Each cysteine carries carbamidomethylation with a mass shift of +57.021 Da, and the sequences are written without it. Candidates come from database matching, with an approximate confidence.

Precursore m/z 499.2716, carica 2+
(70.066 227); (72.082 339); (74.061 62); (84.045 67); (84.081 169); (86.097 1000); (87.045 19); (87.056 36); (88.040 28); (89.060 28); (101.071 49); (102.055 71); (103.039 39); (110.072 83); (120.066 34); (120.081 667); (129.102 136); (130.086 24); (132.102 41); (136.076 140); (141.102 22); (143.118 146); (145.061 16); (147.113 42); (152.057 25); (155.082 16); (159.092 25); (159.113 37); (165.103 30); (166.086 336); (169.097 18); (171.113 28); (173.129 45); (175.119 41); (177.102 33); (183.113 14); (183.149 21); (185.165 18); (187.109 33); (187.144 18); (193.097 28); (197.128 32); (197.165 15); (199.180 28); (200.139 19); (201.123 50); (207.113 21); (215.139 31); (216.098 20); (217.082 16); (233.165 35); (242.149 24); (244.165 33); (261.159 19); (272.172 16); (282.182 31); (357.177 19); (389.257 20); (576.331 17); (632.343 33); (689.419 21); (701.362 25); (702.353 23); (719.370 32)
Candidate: KFIQDSIF
Probability: 55%
Other possibilities: other, probability 45%
Measured neutral mass: 996.529 Da
Peak assignments: 86.097 -> Imm-L/I | 120.081 -> Imm-F | 166.086 -> y1 | 84.081 -> Imm-K-NH3 | 84.045 -> Imm-Q-NH3 | 201.123 -> internal-SI | 101.071 -> Imm-Q | 173.129 -> internal-SI-CO | 632.343 -> b5 | 719.370 -> b6 | 88.040 -> Imm-D | 701.362 -> b6-H2O | 242.149 -> internal-IQ | 702.353 -> b6-NH3 | 389.257 -> b3 | 261.159 -> y2-H2O | 357.177 -> internal-IQD | 183.113 -> internal-SI-H2O

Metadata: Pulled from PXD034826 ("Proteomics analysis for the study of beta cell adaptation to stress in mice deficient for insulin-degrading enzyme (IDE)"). The sample derives from Mus musculus. Digest: trypsin. Spectra from timsTOF. Fragments with a clear isotope pattern were recalculated as singly charged ions.